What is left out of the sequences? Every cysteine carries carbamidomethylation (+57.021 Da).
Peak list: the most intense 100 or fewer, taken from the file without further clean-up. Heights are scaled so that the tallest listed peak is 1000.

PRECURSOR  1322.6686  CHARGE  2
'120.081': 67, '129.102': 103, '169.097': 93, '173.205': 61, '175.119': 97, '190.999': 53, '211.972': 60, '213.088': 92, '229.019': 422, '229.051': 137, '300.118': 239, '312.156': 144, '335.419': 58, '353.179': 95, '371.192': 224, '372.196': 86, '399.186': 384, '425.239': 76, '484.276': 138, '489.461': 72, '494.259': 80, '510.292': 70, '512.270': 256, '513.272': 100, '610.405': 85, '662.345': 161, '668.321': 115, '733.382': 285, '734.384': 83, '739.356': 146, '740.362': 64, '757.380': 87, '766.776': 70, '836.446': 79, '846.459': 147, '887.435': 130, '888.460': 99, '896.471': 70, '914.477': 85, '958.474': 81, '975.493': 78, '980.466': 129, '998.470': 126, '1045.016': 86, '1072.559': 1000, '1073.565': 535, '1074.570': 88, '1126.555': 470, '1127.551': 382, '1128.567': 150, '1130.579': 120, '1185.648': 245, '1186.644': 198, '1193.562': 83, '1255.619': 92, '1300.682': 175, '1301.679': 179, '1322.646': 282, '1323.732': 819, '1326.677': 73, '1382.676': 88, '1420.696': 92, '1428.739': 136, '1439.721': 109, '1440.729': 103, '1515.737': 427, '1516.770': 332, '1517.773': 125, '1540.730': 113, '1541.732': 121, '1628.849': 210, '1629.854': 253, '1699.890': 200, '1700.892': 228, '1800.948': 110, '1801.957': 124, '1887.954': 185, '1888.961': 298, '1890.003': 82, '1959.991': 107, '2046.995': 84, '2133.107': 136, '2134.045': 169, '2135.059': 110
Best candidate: SPDVISSASTALSQDIPEIASEALSR
Conf.: secure, 99%
Chemical formula: C111H186N30O44
Calculated mass: 2643.3239 Da
Precursor error: -0.5 ppm
Backbone bonds with an ion: 17 of 25
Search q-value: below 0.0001
Measured neutral mass: 2643.323 Da
Order not shown by the fragments: S1-D3, S6-A8, S21-S25
What each peak is: [(175.12, "y(1)"), (213.09, "internal-PD"), (300.12, "b(3)"), (312.16, "internal-PDV"), (371.19, "a(4)"), (372.20, "a(4) 13C"), (399.19, "b(4)"), (425.24, "internal-PDVI"), (484.28, "a(5)"), (494.26, "b(5)-18"), (512.27, "b(5)"), (513.27, "b(5) 13C"), (662.35, "y(6)"), (668.32, "b(7)-18"), (733.38, "y(7)"), (734.38, "y(7) 13C"), (739.36, "b(8)-18"), (740.36, "b(8)-18 13C"), (757.38, "b(8)"), (846.46, "y(8)"), (958.47, "y(9)-17"), (975.49, "y(9)"), (998.47, "b(11)-18"), (1072.56, "y(10)"), (1073.57, "y(10) 13C"), (1074.57, "y(10) 13C2"), (1185.65, "y(11)"), (1186.64, "y(11) 13C"), (1300.68, "y(12)"), (1301.68, "y(12) 13C"), (1326.68, "b(14)-18"), (1428.74, "y(13)"), (1515.74, "y(14)"), (1628.85, "y(15)"), (1629.85, "y(15) 13C"), (1699.89, "y(16)"), (1700.89, "y(16) 13C"), (1800.95, "y(17)"), (1801.96, "y(17) 13C"), (1887.95, "y(18)"), (1888.96, "y(18) 13C"), (2133.11, "y(21)")]

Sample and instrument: Sample source (organism): Homo sapiens. The sample: material: frontal cortex; clinical group: Alzheimer's disease. Peptides were produced with trypsin as the protease. Run on Orbitrap Eclipse, fragmented with HCD.